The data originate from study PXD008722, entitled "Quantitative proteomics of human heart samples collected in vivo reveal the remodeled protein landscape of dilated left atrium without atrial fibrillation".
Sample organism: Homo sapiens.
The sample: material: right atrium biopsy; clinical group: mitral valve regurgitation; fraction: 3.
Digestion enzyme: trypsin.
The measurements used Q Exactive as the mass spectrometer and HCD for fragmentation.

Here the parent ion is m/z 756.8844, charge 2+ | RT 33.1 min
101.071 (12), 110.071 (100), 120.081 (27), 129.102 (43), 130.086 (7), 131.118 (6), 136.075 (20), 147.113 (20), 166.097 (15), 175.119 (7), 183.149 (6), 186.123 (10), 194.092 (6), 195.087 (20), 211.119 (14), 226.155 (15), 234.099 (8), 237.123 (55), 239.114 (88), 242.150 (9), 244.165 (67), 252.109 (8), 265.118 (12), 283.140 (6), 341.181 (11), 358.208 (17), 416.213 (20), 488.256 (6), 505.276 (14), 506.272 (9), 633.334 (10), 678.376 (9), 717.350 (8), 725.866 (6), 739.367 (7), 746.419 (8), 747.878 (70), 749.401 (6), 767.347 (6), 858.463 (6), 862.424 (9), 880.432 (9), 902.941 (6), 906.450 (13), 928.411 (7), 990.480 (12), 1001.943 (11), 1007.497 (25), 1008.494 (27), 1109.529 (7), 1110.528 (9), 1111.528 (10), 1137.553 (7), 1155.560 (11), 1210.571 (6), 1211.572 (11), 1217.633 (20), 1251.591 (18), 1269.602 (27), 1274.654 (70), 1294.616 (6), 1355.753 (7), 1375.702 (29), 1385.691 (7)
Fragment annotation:
| m/z | ion |
|---|---|
| 101.071 | imm Q |
| 110.071 | imm H |
| 120.081 | imm F |
| 129.102 | y1-18 |
| 130.086 | y1-17 |
| 147.113 | y1 |
| 211.119 | a2 |
| 226.155 | y2-18 |
| 239.114 | b2 |
| 242.150 | int. LQ |
| 244.165 | y2 |
| 341.181 | y3-17 |
| 358.208 | y3 |
| 488.256 | b5-18 |
| 505.276 | y4 |
| 506.272 | b5 |
| 633.334 | y5 |
| 746.419 | y6 |
| 747.878 | precursor-18^2 |
| 767.347 | b7 |
| 862.424 | b8-18 |
| 880.432 | b8 |
| 906.450 | y7 |
| 990.480 | b9-18 |
| 1007.497 | y8 |
| 1008.494 | b9 |
| 1137.553 | b10-18 |
| 1155.560 | b10 |
| 1217.633 | y10 |
| 1251.591 | b11-18 |
| 1269.602 | b11 |
| 1274.654 | y11 |
| 1375.702 | y12 |
Proposed peptide: HTGPITC(cam)LQFNPK [confident]
Calculated mass: 1511.7555 Da
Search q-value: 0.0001
Source protein: WD repeat-containing protein 82 (WDR82, Q6UXN9)
Residues: 281-293
Organism: Homo sapiens
Observed mass: 1511.754 Da
Order taken from the database: P4-I5